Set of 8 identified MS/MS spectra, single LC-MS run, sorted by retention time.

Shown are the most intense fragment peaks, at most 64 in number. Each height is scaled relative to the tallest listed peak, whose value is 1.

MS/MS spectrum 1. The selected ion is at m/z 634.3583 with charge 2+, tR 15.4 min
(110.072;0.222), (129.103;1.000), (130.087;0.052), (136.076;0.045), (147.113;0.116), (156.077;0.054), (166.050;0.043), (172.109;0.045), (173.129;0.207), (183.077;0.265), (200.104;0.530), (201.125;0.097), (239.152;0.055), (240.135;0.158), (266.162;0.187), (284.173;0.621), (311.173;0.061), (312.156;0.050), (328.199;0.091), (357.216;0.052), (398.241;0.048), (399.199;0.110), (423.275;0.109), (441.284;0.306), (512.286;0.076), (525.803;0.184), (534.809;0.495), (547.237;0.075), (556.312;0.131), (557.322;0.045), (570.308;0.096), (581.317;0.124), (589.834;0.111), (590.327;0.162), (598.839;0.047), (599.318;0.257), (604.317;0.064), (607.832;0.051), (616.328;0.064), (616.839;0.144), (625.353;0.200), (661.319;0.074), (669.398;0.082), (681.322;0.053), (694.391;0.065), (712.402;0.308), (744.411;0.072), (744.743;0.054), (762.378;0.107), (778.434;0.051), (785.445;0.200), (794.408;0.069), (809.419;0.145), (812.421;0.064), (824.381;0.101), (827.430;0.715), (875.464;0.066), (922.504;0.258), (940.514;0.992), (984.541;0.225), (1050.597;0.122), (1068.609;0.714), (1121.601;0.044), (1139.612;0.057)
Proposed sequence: AQKLDLSLDHK
Assignment confidence: very high
Alternative assignments: n/a
Fragment matches: 110.072 (imm H), 129.103 (y1-H2O), 130.087 (y1-NH3), 147.113 (y1), 172.109 (a2), 173.129 (internal LS-CO), 183.077 (b2-NH3), 200.104 (b2), 201.125 (internal LS), 266.162 (y2-H2O), 284.173 (y2), 311.173 (b3-NH3), 328.199 (b3), 357.216 (internal KLD), 399.199 (y3), 423.275 (b4-H2O), 441.284 (b4), 512.286 (y4), 525.803 (y9-H2O++), 534.809 (y9++), 556.312 (b5), 589.834 (y10-H2O++), 590.327 (y10-NH3++), 598.839 (y10++), 599.318 (y5), 625.353 (p-H2O++), 669.398 (b6), 694.391 (y6-H2O), 712.402 (y6), 809.419 (y7-H2O), 827.430 (y7), 922.504 (y8-H2O), 940.514 (y8), 984.541 (b9), 1050.597 (y9-H2O), 1068.609 (y9), 1121.601 (b10)

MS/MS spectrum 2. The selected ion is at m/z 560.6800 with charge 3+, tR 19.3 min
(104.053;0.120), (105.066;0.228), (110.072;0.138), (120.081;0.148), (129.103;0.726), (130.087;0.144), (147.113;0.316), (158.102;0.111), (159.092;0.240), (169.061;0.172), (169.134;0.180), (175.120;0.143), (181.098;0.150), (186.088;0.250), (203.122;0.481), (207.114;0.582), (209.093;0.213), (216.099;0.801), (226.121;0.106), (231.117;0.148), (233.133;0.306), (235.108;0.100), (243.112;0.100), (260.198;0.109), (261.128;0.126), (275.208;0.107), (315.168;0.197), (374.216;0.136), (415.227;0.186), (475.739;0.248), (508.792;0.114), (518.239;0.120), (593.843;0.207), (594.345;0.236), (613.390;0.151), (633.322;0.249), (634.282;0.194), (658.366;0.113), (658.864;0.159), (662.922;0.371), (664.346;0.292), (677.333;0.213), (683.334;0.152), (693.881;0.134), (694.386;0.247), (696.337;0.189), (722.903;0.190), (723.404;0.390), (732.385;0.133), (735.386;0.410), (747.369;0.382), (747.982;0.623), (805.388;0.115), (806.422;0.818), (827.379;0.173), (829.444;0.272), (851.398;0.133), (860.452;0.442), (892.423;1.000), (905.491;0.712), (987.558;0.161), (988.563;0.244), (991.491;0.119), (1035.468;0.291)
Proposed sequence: GQGIVLREPSVVAVKK
Assignment confidence: high
Alternative assignments: n/a
Fragment matches: 129.103 (y1-H2O), 130.087 (y1-NH3), 147.113 (y1), 169.061 (b2-NH3), 186.088 (b2), 243.112 (b3), 275.208 (y2), 613.390 (y11++), 662.922 (y12++), 747.982 (y14++)

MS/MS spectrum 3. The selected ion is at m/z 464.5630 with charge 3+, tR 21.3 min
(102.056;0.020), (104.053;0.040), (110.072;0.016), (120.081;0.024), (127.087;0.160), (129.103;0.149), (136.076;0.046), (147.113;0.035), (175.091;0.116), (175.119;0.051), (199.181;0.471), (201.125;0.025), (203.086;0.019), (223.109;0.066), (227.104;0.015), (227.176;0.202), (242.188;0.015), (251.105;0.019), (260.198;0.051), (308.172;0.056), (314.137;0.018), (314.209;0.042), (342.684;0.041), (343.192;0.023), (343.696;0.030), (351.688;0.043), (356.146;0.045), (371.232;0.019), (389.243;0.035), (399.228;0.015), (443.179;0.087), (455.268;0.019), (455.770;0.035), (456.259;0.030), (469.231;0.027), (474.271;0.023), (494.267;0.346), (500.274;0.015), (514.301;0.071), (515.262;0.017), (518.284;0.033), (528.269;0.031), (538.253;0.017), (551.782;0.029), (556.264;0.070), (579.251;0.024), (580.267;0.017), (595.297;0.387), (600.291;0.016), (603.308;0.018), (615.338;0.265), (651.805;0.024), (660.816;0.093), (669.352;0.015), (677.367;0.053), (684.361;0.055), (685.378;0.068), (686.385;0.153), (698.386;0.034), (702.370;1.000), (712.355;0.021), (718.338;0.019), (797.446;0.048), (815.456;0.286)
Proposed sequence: AMSDIRDELGER
Assignment confidence: very high
Alternative assignments: n/a
Fragment matches: 102.056 (imm E), 104.053 (imm M), 175.091 (a2), 175.119 (y1), 203.086 (b2), 456.259 (y4-H2O), 474.271 (y4), 494.267 (y8++), 551.782 (y9++), 595.297 (y10++), 603.308 (y5), 651.805 (y11-H2O++), 660.816 (y11++), 718.338 (y6)
Further peaks fit a co-eluting peptide: ILSPEELK/2 at m/z 464.77, with 147.113 (y1), 227.176 (b2), 260.198 (y2), 314.209 (b3), 389.243 (y3), 518.284 (y4), 615.338 (y5), 669.352 (b6), 702.370 (y6), 815.456 (y7)

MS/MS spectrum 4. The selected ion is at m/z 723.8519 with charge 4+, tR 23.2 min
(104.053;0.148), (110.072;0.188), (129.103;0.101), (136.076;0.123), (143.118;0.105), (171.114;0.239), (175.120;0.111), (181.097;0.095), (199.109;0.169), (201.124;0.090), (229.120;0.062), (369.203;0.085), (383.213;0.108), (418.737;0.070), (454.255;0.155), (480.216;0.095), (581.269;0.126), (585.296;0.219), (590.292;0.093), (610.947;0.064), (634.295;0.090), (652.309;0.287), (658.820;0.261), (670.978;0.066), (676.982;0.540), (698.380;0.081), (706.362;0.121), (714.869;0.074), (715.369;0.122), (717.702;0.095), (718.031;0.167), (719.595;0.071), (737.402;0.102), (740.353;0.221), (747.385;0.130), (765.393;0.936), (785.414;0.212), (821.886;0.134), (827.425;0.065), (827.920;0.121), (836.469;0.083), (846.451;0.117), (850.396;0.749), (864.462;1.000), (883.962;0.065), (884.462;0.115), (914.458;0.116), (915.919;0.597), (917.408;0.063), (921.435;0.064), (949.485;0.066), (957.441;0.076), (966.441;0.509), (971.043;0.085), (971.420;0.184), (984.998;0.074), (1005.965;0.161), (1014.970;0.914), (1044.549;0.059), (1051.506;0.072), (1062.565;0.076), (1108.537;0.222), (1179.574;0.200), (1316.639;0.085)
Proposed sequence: ADGVHTALVPTMGYYHAGHESLMAHAR
Assignment confidence: very high
Alternative assignments: n/a
Fragment matches: 104.053 (imm M), 110.072 (imm H), 136.076 (imm Y), 171.114 (internal PT-CO), 175.120 (y1), 181.097 (internal PT-H2O), 199.109 (internal PT), 201.124 (internal SL), 383.213 (y3), 454.255 (y4), 581.269 (b6), 585.296 (y5), 590.292 (y11++), 610.947 (y16+++), 634.295 (b7-H2O), 652.309 (b7), 658.820 (y12++), 676.982 (y18+++), 698.380 (y6), 719.595 (p-NH3++++), 737.402 (a8), 740.353 (y13++), 747.385 (b8-H2O), 765.393 (b8), 785.414 (y7), 821.886 (y14++), 836.469 (a9), 846.451 (b9-H2O), 850.396 (y15++), 864.462 (b9), 914.458 (y8), 915.919 (y16++), 921.435 (b18++), 957.441 (y17-H2O++), 966.441 (y17++), 1005.965 (y18-H2O++), 1014.970 (y18++), 1044.549 (b11-H2O), 1051.506 (y9), 1062.565 (b11), 1108.537 (y10), 1179.574 (y11), 1316.639 (y12)

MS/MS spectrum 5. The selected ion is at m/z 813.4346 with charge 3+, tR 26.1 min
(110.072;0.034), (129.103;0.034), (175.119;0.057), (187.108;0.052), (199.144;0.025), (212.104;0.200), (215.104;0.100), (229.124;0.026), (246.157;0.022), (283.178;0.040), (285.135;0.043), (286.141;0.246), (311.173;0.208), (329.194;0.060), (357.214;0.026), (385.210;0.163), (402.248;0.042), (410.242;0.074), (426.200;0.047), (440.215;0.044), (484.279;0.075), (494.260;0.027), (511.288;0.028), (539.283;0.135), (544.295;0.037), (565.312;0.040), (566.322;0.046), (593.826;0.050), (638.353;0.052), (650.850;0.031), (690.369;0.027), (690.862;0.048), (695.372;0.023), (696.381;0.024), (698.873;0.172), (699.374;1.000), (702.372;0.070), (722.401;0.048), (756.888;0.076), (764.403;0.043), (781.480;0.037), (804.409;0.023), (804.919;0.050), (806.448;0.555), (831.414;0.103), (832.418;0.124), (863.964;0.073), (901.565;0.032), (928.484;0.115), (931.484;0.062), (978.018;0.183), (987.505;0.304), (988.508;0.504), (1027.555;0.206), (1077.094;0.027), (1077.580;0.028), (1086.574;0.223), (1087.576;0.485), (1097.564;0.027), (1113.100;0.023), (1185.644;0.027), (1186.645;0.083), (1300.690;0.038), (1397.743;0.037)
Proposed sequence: DVAVVVEDPAPQTTDTAVTVVRR
Assignment confidence: high
Alternative assignments: n/a
Fragment matches: 175.119 (y1), 187.108 (a2), 215.104 (b2), 286.141 (b3), 357.214 (a4), 385.210 (b4), 484.279 (b5), 722.401 (y13++), 806.448 (y15++), 863.964 (y16++), 901.565 (y8), 928.484 (y17++), 978.018 (y18++), 1027.555 (y19++), 1077.094 (y20++)

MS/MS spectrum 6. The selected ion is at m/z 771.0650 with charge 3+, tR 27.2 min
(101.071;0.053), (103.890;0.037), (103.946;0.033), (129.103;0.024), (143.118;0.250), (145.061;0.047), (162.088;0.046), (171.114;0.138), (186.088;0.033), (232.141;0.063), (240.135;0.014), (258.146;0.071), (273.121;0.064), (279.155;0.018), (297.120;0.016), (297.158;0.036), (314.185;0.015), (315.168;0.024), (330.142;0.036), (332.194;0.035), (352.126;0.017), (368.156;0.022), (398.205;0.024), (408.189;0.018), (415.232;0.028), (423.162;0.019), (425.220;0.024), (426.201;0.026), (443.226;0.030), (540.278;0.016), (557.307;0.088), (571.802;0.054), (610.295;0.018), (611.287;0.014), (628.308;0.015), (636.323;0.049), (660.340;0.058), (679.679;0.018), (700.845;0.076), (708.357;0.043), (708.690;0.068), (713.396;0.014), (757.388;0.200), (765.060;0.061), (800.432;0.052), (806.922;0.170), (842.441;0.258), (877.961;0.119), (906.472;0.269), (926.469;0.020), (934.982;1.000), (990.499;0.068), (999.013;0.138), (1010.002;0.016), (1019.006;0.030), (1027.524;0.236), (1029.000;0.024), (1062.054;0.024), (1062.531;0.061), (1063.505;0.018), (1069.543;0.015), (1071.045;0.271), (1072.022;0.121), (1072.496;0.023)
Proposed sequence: GLSGQGGAAVLEEARDSGVPVEGR
Assignment confidence: very high
Alternative assignments: n/a
Fragment matches: 101.071 (imm Q), 143.118 (a2), 145.061 (internal SG), 171.114 (b2), 186.088 (internal GQ), 232.141 (y2), 240.135 (b3-H2O), 258.146 (b3), 273.121 (internal SGQ), 279.155 (y5++), 297.158 (b4-H2O), 315.168 (b4), 330.142 (internal SGQG), 415.232 (a5), 425.220 (b5-H2O), 426.201 (b5-NH3), 443.226 (b5), 540.278 (y5-NH3), 557.307 (y5), 571.802 (y11++), 610.295 (b8-H2O), 611.287 (b8-NH3), 628.308 (b8), 636.323 (y12++), 700.845 (y13++), 713.396 (y7), 757.388 (y14++), 765.060 (p-H2O+++), 800.432 (y8), 806.922 (y15++), 842.441 (y16++), 877.961 (y17++), 906.472 (y18++), 926.469 (b20++), 934.982 (y19++), 990.499 (y20-NH3++), 999.013 (y20++), 1019.006 (y21-NH3++), 1027.524 (y21++), 1062.531 (y22-NH3++), 1071.045 (y22++)

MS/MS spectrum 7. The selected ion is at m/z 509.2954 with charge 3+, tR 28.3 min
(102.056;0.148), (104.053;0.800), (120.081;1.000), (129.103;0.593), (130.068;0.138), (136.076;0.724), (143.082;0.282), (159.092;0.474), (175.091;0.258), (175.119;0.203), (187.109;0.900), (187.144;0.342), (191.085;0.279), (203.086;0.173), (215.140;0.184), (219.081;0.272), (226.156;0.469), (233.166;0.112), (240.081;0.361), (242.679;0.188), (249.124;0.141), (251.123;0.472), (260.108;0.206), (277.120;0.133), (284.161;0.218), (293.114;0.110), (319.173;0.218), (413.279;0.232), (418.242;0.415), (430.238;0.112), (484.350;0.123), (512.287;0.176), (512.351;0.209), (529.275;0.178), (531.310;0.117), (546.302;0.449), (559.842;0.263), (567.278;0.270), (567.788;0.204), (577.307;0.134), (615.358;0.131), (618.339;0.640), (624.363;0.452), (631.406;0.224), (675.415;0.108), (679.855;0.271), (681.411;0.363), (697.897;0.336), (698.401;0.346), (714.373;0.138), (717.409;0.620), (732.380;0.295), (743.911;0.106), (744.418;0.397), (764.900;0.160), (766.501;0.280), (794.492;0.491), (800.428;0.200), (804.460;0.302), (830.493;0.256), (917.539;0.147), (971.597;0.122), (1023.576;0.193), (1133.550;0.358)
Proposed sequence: VRPGITGLWQVSGR
Assignment confidence: high
Alternative assignments: n/a
Fragment matches: 159.092 (imm W), 175.119 (y1), 319.173 (y3), 418.242 (y4), 529.275 (y5-NH3), 546.302 (y5), 681.411 (b7), 714.373 (y6-H2O), 732.380 (y6), 766.501 (a8), 794.492 (b8)

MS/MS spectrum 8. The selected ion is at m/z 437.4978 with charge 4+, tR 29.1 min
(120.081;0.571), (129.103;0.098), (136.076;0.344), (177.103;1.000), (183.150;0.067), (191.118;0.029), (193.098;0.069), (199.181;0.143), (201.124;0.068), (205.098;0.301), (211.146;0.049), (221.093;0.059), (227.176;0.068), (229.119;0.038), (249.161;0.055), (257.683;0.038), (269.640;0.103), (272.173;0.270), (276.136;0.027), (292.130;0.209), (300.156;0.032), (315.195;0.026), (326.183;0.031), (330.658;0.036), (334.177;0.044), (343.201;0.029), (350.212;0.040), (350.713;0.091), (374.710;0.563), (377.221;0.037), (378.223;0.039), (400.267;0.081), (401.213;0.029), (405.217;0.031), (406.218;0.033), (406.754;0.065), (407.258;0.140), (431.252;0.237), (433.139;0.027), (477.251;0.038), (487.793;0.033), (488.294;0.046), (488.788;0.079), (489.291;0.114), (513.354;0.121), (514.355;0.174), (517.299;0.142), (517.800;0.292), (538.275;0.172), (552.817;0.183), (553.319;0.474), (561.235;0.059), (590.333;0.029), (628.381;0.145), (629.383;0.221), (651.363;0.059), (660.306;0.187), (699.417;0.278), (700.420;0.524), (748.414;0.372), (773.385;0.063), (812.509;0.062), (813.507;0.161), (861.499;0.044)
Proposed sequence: VKDMADIILPLHEPR
Assignment confidence: very high
Alternative assignments: n/a
Fragment matches: 211.146 (b2-NH3), 269.640 (y4++), 272.173 (y2), 300.156 (internal ADI), 326.183 (y5++), 330.658 (b6++), 343.201 (b3), 374.710 (y6++), 401.213 (y3), 431.252 (y7++), 433.139 (internal DMAD), 487.793 (y8++), 538.275 (y4), 651.363 (y5), 660.306 (b6), 748.414 (y6), 773.385 (b7), 861.499 (y7)
Further peaks fit a co-eluting peptide: GFAGYIADLKPR/3 at m/z 436.58, with 205.098 (b2), 276.136 (b3), 400.267 (y3), 513.354 (y4), 628.381 (y5), 699.417 (y6)

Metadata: Species listed for the study: Nitratidesulfovibrio vulgaris str. Hildenborough and Methanococcus maripaludis S2. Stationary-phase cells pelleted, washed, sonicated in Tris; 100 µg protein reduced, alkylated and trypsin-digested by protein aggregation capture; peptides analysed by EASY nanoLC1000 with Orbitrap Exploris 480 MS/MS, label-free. Recorded for this sample: material: whole cells; medium: CCMA medium, anaerobic, 37 °C; time: stationary phase. Enzyme: trypsin. Spectra were recorded on Orbitrap Exploris 480 using HCD fragmentation.